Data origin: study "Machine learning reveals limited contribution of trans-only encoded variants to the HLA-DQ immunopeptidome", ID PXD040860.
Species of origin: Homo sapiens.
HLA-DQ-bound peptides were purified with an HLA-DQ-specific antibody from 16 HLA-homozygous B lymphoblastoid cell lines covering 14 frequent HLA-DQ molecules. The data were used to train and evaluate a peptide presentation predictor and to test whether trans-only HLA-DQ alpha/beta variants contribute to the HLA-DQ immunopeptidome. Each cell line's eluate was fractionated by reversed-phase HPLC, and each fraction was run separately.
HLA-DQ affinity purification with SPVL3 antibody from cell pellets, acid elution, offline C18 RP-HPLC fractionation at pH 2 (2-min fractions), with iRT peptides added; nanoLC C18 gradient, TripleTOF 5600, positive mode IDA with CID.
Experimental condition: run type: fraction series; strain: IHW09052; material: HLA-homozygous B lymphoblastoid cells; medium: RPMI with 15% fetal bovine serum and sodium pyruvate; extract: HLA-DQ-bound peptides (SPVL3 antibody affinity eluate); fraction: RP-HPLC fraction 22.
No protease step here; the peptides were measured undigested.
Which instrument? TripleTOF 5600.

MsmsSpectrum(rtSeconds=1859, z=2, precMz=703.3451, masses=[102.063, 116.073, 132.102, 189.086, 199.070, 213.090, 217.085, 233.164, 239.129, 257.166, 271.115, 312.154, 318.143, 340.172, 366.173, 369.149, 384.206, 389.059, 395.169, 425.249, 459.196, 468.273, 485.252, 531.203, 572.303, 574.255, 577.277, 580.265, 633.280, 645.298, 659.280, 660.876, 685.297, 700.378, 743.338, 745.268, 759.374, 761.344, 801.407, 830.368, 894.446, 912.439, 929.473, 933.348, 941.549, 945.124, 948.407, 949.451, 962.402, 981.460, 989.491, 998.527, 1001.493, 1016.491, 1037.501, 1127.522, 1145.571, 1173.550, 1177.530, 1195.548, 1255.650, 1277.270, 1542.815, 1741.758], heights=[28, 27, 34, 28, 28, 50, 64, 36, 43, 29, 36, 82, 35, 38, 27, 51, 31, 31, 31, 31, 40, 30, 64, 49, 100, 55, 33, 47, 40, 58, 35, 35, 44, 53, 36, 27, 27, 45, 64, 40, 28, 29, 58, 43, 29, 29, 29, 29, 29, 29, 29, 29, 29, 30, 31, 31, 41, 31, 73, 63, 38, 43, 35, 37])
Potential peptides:
#1 DPVIFQTQSEEL | 0.99
Modifications: none; Theoretical neutral mass: 1404.6773 Da; Cleavages seen: 9 of 11; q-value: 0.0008; Protein: Interleukin-21 receptor (IL21R, Q9HBE5); Protein positions: 219-230; Species: Homo sapiens; Order not shown by the fragments: D1-P2
Fragment ions: 132.102 [y(1)]; 213.090 [b(2)]; 312.154 [b(3)]; 572.303 [b(5)]; 700.378 [b(6)]; 801.407 [b(7)]; 912.439 [b(8)-NH3]; 929.473 [b(8)]; 981.460 [y(8)]; 1016.491 [b(9)]; 1127.522 [b(10)-H2O]